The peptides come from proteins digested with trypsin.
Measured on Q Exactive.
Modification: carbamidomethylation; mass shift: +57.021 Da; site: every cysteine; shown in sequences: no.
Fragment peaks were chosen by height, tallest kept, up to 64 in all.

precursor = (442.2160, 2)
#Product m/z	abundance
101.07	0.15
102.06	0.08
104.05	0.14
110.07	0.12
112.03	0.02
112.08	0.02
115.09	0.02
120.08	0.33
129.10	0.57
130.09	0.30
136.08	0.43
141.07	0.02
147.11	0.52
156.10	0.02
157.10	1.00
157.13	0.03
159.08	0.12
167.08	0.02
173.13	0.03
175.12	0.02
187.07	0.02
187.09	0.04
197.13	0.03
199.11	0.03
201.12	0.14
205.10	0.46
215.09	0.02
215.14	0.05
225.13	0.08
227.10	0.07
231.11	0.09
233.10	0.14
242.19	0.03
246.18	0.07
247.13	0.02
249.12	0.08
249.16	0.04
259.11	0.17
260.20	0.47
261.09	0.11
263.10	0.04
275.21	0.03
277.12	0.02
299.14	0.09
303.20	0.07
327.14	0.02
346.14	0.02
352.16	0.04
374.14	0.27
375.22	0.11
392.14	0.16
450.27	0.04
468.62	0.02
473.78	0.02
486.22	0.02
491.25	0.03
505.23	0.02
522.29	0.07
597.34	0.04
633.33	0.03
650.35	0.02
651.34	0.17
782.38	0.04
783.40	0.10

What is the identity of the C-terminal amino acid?
Residue: lysine (K).

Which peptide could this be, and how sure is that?
TMEFDIK
Assignment confidence: 0.99

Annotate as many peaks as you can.
147.11: y1
260.20: y2
375.22: y3
522.29: y4
651.34: y5
782.38: y6
233.10: b2
129.10: y1-H2O
130.09: y1-NH3
242.19: y2-H2O
633.33: y5-H2O
215.09: b2-H2O
205.10: a2
374.14: EFD-H2O internal
392.14: EFD internal
505.23: EFDI internal
102.06: Imm-E
104.05: Imm-M
120.08: Imm-F